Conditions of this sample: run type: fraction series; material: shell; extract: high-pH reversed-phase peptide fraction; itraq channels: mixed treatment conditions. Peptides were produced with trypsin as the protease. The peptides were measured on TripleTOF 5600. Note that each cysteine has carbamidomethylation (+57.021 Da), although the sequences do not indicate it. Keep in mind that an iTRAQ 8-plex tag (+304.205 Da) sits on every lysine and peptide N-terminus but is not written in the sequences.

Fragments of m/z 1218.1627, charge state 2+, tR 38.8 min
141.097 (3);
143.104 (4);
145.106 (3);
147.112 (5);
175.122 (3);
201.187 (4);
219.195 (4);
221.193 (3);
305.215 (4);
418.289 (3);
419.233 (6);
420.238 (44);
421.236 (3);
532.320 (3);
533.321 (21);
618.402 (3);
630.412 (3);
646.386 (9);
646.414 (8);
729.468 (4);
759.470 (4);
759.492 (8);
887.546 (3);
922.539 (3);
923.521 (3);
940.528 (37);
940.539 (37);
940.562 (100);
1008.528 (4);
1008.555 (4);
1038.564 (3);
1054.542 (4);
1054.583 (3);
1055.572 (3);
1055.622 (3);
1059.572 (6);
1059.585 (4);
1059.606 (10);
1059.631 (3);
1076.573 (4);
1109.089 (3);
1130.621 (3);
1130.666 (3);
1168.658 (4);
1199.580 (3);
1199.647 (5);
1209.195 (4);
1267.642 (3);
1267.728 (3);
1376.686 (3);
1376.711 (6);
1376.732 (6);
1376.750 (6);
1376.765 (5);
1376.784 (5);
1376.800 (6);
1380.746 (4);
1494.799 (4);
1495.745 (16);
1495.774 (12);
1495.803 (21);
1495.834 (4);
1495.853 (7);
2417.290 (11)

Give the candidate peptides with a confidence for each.
N[Deamidated]LILQGDAHIDPNVLQLTR - confident, 99%

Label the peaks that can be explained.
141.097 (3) unassigned;
143.104 (4) unassigned;
145.106 (3) unassigned;
147.112 (5) unassigned;
175.122 (3) y1;
201.187 (4) unassigned;
219.195 (4) unassigned;
221.193 (3) unassigned;
305.215 (4) unassigned;
418.289 (3) unassigned;
419.233 (6) unassigned;
420.238 (44) b1;
421.236 (3) unassigned;
532.320 (3) unassigned;
533.321 (21) b2;
618.402 (3) a3;
630.412 (3) unassigned;
646.386 (9) unassigned;
646.414 (8) b3;
729.468 (4) y6;
759.470 (4) unassigned;
759.492 (8) b4;
887.546 (3) b5;
922.539 (3) y8-H2O;
923.521 (3) y8-NH3;
940.528 (37) unassigned;
940.539 (37) unassigned;
940.562 (100) y8;
1008.528 (4) unassigned;
1008.555 (4) y18(2+);
1038.564 (3) y9-NH3;
1054.542 (4) unassigned;
1054.583 (3) unassigned;
1055.572 (3) y9;
1055.622 (3) unassigned;
1059.572 (6) unassigned;
1059.585 (4) unassigned;
1059.606 (10) b7;
1059.631 (3) unassigned;
1076.573 (4) unassigned;
1109.089 (3) unassigned;
1130.621 (3) b8;
1130.666 (3) unassigned;
1168.658 (4) y10;
1199.580 (3) unassigned;
1199.647 (5) unassigned;
1209.195 (4) precursor-H2O(2+);
1267.642 (3) unassigned;
1267.728 (3) unassigned;
1376.686 (3) unassigned;
1376.711 (6) unassigned;
1376.732 (6) unassigned;
1376.750 (6) unassigned;
1376.765 (5) y12;
1376.784 (5) unassigned;
1376.800 (6) unassigned;
1380.746 (4) unassigned;
1494.799 (4) unassigned;
1495.745 (16) unassigned;
1495.774 (12) unassigned;
1495.803 (21) b11;
1495.834 (4) unassigned;
1495.853 (7) unassigned;
2417.290 (11) unassigned

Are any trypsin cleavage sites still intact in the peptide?
Count: 0.

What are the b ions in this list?
b1, b2, b3, b4, b5, b7, b8 and b11.